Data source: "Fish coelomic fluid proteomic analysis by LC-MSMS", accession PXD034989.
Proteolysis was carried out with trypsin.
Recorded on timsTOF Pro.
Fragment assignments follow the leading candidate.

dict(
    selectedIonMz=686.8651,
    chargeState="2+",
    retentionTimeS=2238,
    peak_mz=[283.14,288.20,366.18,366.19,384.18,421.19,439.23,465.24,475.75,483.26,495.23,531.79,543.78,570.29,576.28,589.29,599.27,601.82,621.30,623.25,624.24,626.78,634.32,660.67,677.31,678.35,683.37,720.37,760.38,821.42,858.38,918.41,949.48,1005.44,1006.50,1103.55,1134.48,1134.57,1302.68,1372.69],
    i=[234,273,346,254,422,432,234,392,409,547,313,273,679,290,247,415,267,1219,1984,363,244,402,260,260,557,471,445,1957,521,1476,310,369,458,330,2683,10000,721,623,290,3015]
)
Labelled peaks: 421.19 -> y3 +NC(cam)K, 621.30 -> y5 +SL, 720.37 -> y6 +V, 821.42 -> y7 +T, 949.48 -> y8 +Q, 1006.50 -> y9 +G, 1103.55 -> y10 +P, 601.82 -> y11++ +V, 495.23 -> y9-NH3++, 678.35 -> p-NH3++, 283.14 -> int. PGQ, 483.26 -> int. PGQTV, 570.29 -> int. PGQTVS
First choice: AVVPGQTVSLNC(cam)K - 0.99
Modified residues: carbamidomethylation on C12
Monoisotopic mass: 1371.7180 Da
Explained intensity: 63%
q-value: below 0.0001
Measured neutral mass: 1371.716 Da
Order taken from the database: A1-V2, S9-L10, N11-K13